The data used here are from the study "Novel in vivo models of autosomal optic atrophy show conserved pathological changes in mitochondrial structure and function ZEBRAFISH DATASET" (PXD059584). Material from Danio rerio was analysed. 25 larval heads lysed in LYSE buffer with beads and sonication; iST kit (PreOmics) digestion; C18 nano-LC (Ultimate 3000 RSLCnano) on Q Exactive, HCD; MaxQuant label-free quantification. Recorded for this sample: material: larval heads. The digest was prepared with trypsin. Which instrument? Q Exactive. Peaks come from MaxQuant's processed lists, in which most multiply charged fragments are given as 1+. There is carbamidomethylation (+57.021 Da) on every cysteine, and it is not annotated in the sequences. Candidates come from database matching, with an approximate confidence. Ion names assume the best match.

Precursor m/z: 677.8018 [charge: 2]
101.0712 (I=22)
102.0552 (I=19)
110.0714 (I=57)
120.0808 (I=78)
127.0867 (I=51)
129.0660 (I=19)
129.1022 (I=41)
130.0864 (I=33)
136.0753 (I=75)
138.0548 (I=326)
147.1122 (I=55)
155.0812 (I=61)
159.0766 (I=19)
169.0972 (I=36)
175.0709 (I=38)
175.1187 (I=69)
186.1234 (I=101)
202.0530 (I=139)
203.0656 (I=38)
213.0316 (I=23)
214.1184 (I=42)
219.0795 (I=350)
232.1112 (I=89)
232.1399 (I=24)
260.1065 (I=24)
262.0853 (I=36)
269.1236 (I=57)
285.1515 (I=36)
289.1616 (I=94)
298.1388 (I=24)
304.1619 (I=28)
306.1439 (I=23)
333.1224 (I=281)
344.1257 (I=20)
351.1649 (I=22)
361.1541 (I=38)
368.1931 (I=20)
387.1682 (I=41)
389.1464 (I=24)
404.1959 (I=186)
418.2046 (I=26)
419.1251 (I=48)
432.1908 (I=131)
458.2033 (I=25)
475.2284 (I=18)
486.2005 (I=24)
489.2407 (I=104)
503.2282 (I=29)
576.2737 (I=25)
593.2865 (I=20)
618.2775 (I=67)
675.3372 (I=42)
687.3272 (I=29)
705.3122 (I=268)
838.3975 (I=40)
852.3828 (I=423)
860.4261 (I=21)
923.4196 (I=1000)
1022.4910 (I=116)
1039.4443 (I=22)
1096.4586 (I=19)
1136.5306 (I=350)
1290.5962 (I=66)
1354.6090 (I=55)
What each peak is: 175.1187 y1 | 232.1399 y2 | 289.1616 y3 | 418.2046 y4 | 489.2407 y5 | 618.2775 y6 | 705.3122 y7 | 852.3828 y8 | 923.4196 y9 | 1022.4910 y10 | 1136.5306 y11 | 219.0795 b2 | 333.1224 b3 | 432.1908 b4 | 503.2282 b5 | 155.0812 b2-CH4SO | 269.1236 b3-CH4SO | 368.1931 b4-CH4SO | 486.2005 b5-NH3 | 404.1959 a4 | 1354.6090 p | 186.1234 int(NV-CO) | 214.1184 int(NV) | 262.0853 int(M[Oxidation]N) | 306.1439 int(AFS) | 361.1541 int(M[Oxidation]NV) | 102.0552 imm(E) | 120.0808 imm(F)
Top candidate: AM[Oxidation]NVAFSEAEGGR (prob. 0.90)
Mods: oxidation on M2
Formula: C55H87N17O21S
Monoisotopic mass: 1353.5983 Da
Mass error: -6.8 ppm
Matched intensity: 71%
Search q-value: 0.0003
Species: Danio rerio
Neutral mass: 1353.589 Da
Cleavage: one end was not made by the enzyme